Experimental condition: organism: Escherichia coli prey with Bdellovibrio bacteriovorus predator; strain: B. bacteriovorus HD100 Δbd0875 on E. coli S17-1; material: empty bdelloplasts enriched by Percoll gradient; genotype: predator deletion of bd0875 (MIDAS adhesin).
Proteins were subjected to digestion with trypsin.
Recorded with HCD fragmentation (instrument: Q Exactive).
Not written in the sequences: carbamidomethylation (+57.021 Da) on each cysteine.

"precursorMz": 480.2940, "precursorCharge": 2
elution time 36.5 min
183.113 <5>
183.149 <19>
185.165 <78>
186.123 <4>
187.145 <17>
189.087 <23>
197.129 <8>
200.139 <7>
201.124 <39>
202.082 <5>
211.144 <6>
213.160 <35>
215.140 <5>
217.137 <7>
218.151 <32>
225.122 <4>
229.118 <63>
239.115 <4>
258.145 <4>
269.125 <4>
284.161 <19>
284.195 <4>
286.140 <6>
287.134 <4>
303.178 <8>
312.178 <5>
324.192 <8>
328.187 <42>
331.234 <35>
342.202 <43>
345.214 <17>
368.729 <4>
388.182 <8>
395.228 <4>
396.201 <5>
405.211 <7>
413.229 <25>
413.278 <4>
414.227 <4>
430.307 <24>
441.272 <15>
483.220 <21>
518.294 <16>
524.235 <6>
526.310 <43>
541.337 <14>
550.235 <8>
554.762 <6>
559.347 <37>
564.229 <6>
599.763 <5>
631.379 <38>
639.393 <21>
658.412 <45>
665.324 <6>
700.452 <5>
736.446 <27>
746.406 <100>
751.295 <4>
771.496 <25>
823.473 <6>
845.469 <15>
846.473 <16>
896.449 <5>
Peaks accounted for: 218.15: y2 +AK, 331.23: y3 +L, 430.31: y4 +V, 559.35: y5 +E, 658.41: y6 +V, 771.50: y7 +L, 189.09: b2 +ST, 200.14: y2-H2O, 201.12: y2-NH3, 413.28: y4-NH3, 541.34: y5-H2O, 284.16: b3-H2O, 284.20: internal VLA, 324.19: internal LVE-H2O, 328.19: internal VEV, 342.20: internal LVE, 441.27: internal LVEV
Candidates:
1) STLVEVLAK (99%)
Mass error: +3.7 ppm
Share of listed intensity explained: 37%
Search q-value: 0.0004
Precursor neutral mass: 958.573 Da
Peptide ends: one end was not made by the enzyme
Order not shown by the fragments: S1-T2, A8-K9